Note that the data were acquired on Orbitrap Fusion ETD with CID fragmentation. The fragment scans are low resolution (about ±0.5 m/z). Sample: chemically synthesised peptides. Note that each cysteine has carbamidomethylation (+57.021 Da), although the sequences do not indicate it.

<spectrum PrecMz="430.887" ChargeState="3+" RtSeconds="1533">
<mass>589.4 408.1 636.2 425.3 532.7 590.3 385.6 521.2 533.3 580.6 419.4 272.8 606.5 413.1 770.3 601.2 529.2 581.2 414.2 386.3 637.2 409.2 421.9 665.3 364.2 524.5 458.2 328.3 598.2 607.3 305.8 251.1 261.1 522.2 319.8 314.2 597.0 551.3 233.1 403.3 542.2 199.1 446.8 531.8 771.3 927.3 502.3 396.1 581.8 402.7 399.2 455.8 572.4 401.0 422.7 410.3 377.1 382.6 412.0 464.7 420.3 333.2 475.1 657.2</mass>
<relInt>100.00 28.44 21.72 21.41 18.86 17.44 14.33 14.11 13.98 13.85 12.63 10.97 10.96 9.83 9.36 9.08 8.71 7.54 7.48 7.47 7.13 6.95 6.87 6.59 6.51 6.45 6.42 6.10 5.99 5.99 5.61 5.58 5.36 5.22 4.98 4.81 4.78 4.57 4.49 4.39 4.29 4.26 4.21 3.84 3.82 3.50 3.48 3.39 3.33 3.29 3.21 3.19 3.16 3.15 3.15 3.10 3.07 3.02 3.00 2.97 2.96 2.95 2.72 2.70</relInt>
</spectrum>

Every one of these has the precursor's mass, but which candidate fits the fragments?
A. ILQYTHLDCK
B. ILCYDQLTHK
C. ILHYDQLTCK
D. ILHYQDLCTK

Candidate D: ILHYQDLCTK. Matched b and y ions stand at 4 for A, 5 for B, 11 for C and 13 for D.

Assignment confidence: very strong
Assigned peaks: y3 (408.1) | y4 (521.2) | y5 (636.2) | y6^2+ (382.6) | y7 (927.3) | y8^2+ (532.7) | y9^2+ (589.4) | b3 (364.2) | b6 (770.3) | b6^2+ (385.6) | a2 (199.1) | y3 isotope (409.2) | y5 isotope (637.2) | b6 isotope (771.3)